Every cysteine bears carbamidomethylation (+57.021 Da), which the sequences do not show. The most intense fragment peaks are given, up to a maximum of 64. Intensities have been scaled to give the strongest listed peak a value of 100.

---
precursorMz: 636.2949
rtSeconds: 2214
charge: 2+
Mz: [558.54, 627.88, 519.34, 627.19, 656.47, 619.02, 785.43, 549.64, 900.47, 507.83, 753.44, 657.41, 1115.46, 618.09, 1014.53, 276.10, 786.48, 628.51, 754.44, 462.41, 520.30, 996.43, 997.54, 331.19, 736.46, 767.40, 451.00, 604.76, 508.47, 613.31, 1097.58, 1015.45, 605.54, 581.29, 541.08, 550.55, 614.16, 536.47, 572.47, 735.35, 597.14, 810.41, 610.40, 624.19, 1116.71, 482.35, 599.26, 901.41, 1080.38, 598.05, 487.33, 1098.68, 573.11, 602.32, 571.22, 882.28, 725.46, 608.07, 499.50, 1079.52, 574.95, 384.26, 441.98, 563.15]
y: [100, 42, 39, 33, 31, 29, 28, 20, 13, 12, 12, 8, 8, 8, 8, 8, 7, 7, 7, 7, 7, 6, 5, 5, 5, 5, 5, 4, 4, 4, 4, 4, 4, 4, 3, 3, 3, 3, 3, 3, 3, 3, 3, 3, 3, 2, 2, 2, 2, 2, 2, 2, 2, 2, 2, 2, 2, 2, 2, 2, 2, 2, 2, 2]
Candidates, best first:
#1 GVTNDEHGWTR (confident)
Calculated mass: 1270.5691 Da
Bonds covered: 8 of 10
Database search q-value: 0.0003
Neutral mass: 1270.575 Da
Residues the ladder does not order: G1-V2, T10-R11
Ions assigned: 276.10 y2; 462.41 y3; 487.33 b5; 507.83 y8^2; 519.34 y4; 520.30 y4 M+1; 549.64 b10^2 or y9-18^2; 558.54 y9^2; 599.26 b6-17; 627.19 prec-18^2; 656.47 y5; 657.41 y5 M+1; 735.35 b7-18; 736.46 b7-17; 753.44 b7; 754.44 b7 M+1; 767.40 y6-18; 785.43 y6; 786.48 y6 M+1; 810.41 b8; 900.47 y7; 901.41 y7 M+1; 1014.53 y8; 1015.45 y8 M+1; 1079.52 b10-18; 1115.46 y9

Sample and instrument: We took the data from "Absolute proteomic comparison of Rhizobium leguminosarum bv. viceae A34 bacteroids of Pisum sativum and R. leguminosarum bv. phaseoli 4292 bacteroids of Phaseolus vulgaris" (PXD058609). Recorded for this sample: material: root nodule bacteroids. Digestion was done with trypsin. Setup: LTQ Orbitrap, CID. Fragment tolerance: 0.5 m/z.